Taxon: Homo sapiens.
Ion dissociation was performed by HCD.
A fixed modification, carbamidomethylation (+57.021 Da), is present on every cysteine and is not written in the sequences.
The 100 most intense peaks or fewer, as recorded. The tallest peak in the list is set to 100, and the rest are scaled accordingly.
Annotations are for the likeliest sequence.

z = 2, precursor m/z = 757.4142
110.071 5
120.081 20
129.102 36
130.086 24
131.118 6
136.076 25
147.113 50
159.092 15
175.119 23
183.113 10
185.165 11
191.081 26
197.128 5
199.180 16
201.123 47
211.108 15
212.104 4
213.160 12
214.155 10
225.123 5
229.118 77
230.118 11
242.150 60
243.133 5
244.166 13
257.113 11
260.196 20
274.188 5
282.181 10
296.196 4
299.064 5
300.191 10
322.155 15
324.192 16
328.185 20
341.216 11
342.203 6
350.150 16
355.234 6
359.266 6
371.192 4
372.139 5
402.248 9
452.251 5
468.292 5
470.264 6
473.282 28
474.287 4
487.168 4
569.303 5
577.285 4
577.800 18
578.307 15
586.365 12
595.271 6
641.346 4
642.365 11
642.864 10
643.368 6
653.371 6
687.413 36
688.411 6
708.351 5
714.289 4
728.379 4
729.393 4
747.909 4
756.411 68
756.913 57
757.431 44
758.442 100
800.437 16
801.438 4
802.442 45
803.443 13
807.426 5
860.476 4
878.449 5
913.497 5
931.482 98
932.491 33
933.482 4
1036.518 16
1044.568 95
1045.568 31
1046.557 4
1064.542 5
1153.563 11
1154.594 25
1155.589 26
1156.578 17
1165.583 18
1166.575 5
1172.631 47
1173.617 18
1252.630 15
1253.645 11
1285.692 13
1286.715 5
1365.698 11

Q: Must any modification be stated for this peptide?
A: Modifications to report: none.

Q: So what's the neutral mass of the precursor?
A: It is 1512.814 Da, since (m/z − 1.00728) × 2 gives that value.

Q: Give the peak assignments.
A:
y1 +R 175.12
y2 +V 274.19
y3 +Q 402.25
y4 +A 473.28
y5 +L 586.37
y6 +T 687.41
y7 +D 802.44
y8 +E 931.48
y9 +L 1044.57
y10 +Q 1172.63
b2 +EV 229.12
b3 +I 342.20
b4 +Q 470.26
y10-NH3 1155.59
b2-H2O 211.11
b3-H2O 324.19
b4-H2O 452.25
a2 201.12
internal VI-CO 185.17
internal VI 213.16
internal IQ-CO 214.16
internal LE-H2O 225.12
internal IQ 242.15
internal LE 243.13
internal VIQ 341.22
internal IQL 355.23
internal QLE 371.19
y4 13C 474.29
y6 13C 688.41
y7 13C 803.44
y8 13C 932.49
y9 13C 1045.57

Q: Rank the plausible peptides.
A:
  EVIQLEDTLAQVR | 99%

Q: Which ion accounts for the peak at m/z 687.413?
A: m/z 687.413, ion y6, the last 6 residues (TLAQVR), charge 1+.